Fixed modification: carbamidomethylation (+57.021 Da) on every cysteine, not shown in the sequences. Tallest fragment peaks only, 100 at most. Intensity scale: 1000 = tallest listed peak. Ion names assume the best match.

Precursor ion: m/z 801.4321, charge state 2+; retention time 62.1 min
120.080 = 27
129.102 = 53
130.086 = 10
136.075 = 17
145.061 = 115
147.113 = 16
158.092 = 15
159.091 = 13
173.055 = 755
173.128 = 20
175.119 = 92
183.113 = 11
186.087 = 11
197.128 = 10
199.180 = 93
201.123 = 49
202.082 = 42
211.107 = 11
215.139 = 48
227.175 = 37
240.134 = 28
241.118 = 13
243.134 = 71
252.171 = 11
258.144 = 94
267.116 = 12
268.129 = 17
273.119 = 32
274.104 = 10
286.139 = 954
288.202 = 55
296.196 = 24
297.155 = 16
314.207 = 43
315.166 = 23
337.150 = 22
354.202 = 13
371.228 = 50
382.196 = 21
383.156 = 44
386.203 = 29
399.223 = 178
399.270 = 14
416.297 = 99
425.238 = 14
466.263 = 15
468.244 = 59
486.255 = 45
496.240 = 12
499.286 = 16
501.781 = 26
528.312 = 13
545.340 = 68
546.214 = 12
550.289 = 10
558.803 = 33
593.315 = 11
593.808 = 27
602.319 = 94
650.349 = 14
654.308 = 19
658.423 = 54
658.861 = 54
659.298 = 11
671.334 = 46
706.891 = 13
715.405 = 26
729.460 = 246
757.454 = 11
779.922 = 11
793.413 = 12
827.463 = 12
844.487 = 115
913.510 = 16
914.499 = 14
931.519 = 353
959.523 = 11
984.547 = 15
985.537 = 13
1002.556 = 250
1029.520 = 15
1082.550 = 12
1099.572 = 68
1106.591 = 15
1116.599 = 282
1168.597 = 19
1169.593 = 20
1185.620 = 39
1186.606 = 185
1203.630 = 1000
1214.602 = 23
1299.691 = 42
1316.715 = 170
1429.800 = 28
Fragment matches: [(175.12, "y1 +R"), (288.20, "y2 +L"), (416.30, "y3 +K"), (545.34, "y4 +E"), (658.42, "y5 +L"), (729.46, "y6 +A"), (844.49, "y7 +D"), (931.52, "y8 +S"), (466.26, "y8++"), (1002.56, "y9 +A"), (501.78, "y9++"), (1116.60, "y10 +N"), (558.80, "y10++"), (1203.63, "y11 +S"), (602.32, "y11++"), (1316.72, "y12 +I"), (658.86, "y12++"), (1429.80, "y13 +L"), (715.41, "y13++"), (173.06, "b1 +(+43.01)-E"), (286.14, "b2 +L"), (399.22, "b3 +I"), (486.26, "b4 +S"), (671.33, "b6 +NA"), (158.09, "y1-NH3"), (399.27, "y3-NH3"), (528.31, "y4-NH3"), (827.46, "y7-NH3"), (913.51, "y8-H2O"), (914.50, "y8-NH3"), (984.55, "y9-H2O"), (985.54, "y9-NH3"), (1099.57, "y10-NH3"), (550.29, "y10-NH3++"), (1185.62, "y11-H2O"), (1186.61, "y11-NH3"), (593.32, "y11-H2O++"), (593.81, "y11-NH3++"), (1299.69, "y12-NH3"), (650.35, "y12-NH3++"), (706.89, "y13-NH3++"), (268.13, "b2-H2O"), (468.24, "b4-H2O"), (654.31, "b6-NH3"), (145.06, "a1"), (258.14, "a2"), (371.23, "a3"), (173.13, "internal IS-CO"), (183.11, "internal IS-H2O"), (186.09, "internal NA"), (199.18, "internal LI-CO"), (201.12, "internal IS"), (202.08, "internal SN"), (215.14, "internal LE-CO"), (227.18, "internal LI"), (243.13, "internal LE"), (273.12, "internal SNA"), (274.10, "internal ASD"), (296.20, "internal LIS-H2O"), (297.16, "internal ISN-H2O"), (314.21, "internal LIS"), (315.17, "internal ISN"), (386.20, "internal ISNA")]
Match: (+43.01)-ELISNASDALEKLR (prob. 0.99)
Share of listed intensity explained: 92%
From protein: Heat shock protein 75 kDa, mitochondrial (TRAP1, Q12931)

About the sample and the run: Source species: Homo sapiens. Sample details: clinical group: histologically normal; time: fetal; material: testis; extract: basic reversed-phase peptide fractionation; method: basic reversed-phase fractionation, LTQ Orbitrap Elite; fraction: 11. Enzyme: trypsin. The data were collected using HCD fragmentation.